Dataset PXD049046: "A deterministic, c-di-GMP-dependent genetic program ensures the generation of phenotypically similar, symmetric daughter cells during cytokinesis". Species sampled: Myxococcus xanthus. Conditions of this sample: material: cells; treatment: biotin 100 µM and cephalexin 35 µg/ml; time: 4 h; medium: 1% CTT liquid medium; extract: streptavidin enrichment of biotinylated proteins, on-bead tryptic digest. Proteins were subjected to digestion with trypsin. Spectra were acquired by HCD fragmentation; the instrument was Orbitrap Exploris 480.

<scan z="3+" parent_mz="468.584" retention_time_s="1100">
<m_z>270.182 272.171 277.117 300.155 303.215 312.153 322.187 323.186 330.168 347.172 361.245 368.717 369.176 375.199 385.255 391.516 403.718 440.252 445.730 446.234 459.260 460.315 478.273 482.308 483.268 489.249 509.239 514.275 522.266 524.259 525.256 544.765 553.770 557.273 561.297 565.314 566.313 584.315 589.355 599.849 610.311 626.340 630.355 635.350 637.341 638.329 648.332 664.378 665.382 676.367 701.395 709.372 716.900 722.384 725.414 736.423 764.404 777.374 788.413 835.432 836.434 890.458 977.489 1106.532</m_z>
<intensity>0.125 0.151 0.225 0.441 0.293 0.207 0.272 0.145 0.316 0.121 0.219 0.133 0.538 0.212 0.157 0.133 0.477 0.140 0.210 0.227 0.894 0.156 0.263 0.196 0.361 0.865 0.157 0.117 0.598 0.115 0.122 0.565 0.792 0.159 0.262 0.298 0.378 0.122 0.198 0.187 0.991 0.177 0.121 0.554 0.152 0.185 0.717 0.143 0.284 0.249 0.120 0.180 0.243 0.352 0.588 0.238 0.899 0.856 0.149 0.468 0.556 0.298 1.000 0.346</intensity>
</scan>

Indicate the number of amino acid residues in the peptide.
12 residues.

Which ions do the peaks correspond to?
303.215 y2, 312.153 int(IES-H2O), 330.168 int(IES), 445.730 y7^2, 446.234 y7^2 isotope, 489.249 y8^2, 544.765 y9-H2O^2, 553.770 y9^2, 561.297 y4, 610.311 y10^2, 648.332 y5, 777.374 y6, 890.458 y7, 977.489 y8, 1106.532 y9

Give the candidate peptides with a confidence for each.
AIIESLESEEKR - very strong, 99%
Looks chimeric with: VAELFEAR, 2+, precursor 467.75. Ions: 300.155 b3, 375.199 y3, 522.266 y4, 635.350 y5, 835.432 y7